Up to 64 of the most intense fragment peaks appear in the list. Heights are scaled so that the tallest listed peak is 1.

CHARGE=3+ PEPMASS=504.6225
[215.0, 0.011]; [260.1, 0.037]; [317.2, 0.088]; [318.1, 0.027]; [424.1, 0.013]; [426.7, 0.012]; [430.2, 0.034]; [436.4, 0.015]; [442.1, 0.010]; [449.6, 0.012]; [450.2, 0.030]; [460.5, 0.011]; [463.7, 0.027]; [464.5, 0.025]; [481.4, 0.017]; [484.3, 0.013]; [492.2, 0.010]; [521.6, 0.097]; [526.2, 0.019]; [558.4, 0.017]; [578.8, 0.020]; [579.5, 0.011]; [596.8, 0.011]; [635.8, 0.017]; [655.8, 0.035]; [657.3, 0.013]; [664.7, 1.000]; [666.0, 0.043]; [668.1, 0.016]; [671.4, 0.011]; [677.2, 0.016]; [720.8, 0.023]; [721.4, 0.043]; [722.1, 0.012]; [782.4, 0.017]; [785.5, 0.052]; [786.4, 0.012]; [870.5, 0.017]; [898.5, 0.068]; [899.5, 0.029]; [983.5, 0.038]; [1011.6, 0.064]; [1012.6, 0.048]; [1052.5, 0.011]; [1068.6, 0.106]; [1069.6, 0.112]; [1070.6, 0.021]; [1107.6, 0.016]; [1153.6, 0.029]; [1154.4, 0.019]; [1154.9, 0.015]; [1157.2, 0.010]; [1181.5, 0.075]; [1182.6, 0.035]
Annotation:
y2 +IK: 260.1
y3 +G: 317.2
y4 +I: 430.2
y8^2: 463.7
y9^2 +D: 521.6
y12^2 +GND: 664.7
y13^2 +I: 721.4
Interpretation: AIGNDDRLNLIGIK, probability 99%
PTMs: none
Formula: C65H114N20O21
Precursor error: -0.7 ppm
Organism: Arabidopsis thaliana
Precursor neutral mass: 1510.846 Da
Cleavage: one end was not made by the enzyme
Residues whose order the peaks leave open: G3-D5, R7-L10, I13-K14

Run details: In terms of species, the sample is from Arabidopsis thaliana. Conditions of this sample: genotype: DCS5 overexpression (YFP tag); treatment: immunoprecipitation bait DCS5 (YFP tag). Cleavage enzyme: trypsin. For these measurements the instrument was Orbitrap Fusion and fragmentation was done by HCD. Fragment tolerance: 0.5 m/z.